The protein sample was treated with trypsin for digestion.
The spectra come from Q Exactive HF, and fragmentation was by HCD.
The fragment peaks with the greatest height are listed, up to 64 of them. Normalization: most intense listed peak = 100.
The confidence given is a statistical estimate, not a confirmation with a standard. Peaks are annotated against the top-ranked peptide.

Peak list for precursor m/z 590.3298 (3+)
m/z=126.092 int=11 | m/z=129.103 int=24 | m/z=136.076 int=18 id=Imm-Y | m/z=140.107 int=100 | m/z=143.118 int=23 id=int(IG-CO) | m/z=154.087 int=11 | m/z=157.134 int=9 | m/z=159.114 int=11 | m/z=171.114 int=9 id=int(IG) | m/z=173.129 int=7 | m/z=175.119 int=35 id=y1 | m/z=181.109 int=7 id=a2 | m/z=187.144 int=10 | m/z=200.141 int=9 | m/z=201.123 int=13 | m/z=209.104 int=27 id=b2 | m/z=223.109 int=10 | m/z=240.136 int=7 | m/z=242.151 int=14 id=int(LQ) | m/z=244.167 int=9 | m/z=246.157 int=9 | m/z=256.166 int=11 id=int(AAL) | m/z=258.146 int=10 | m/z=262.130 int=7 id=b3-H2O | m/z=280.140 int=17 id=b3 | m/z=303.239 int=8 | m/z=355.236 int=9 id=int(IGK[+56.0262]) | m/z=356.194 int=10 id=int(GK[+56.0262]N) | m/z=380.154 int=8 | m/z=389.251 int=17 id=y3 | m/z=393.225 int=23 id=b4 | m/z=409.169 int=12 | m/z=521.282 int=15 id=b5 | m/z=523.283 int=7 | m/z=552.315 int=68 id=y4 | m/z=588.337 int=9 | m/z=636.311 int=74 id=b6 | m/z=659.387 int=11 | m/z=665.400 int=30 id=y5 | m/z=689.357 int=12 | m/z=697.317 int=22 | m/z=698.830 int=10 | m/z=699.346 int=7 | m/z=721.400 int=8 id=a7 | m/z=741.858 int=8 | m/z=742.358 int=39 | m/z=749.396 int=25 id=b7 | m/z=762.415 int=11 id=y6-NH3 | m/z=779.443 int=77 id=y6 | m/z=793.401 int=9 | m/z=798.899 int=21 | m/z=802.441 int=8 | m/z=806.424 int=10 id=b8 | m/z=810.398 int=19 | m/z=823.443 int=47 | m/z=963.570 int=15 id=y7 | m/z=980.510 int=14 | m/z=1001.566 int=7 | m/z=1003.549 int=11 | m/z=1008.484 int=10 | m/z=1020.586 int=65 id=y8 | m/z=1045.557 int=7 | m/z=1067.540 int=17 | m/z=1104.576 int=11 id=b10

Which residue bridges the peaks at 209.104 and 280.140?
They sit 71.036 apart, and that matches alanine (A) (residue mass 71.037).

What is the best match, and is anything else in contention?
  HAALQDIGK[+56.0262]NIYTIR 0.90

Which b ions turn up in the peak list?
b2, b3, b4, b5, b6, b7, b8 and b10.

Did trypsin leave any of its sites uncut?
None.

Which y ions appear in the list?
y1, y3, y4, y5, y6, y7 and y8.